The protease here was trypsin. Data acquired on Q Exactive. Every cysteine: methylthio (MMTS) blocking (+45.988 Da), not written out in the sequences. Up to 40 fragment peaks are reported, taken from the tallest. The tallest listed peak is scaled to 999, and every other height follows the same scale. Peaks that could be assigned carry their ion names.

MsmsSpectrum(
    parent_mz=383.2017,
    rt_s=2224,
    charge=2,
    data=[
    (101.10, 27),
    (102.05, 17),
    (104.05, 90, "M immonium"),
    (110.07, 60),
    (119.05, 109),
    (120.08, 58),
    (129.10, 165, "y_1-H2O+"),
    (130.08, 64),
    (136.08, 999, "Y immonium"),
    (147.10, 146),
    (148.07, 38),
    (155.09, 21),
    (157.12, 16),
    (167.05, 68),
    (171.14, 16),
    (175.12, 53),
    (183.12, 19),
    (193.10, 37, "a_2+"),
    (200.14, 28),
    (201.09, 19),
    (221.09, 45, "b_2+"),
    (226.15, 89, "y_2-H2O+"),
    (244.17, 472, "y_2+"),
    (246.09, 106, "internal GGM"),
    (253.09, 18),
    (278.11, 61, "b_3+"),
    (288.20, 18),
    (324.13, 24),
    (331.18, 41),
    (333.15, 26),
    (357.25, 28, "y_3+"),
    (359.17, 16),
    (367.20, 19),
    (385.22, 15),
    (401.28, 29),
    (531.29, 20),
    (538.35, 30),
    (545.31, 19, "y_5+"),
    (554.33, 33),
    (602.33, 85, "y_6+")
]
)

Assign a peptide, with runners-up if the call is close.
YGGMIPK [95%]